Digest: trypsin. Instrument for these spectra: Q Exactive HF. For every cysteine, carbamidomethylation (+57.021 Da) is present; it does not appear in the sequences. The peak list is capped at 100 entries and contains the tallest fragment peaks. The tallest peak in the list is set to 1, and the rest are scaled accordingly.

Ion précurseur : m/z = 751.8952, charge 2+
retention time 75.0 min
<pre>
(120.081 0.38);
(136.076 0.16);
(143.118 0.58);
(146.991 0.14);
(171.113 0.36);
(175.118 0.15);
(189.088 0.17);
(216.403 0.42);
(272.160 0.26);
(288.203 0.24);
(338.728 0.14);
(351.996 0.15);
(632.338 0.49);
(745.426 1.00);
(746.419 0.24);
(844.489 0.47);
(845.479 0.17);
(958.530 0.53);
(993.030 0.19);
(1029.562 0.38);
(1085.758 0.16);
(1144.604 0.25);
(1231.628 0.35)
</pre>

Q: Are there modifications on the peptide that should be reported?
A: No, nothing to report.

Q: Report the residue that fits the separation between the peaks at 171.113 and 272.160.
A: The interval measures 101.047 and matches threonine (T), residue mass 101.048.

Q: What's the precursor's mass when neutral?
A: The neutral mass is 1501.776 Da, from (m/z − 1.00728) × 2.

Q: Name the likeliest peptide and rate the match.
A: {"GITSDANVLTNELR": "firm"}

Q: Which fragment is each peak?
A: 143.118 a2 | 171.113 b2 | 175.118 y1 | 189.088 internal TS | 272.160 b3 | 288.203 y2 | 632.338 y5 | 745.426 y6 | 844.489 y7 | 958.530 y8 | 1029.562 y9 | 1144.604 y10 | 1231.628 y11

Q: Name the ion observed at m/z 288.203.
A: It is y2 at m/z 288.203: the last 2 residues (LR), charge 1+.

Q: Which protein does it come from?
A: Proteasome subunit alpha type-4 (PSMA4, P25789), residues 78 to 91.

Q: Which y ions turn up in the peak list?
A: y1, y2, y5, y6, y7, y8, y9, y10 and y11.

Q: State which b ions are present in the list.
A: b2 and b3.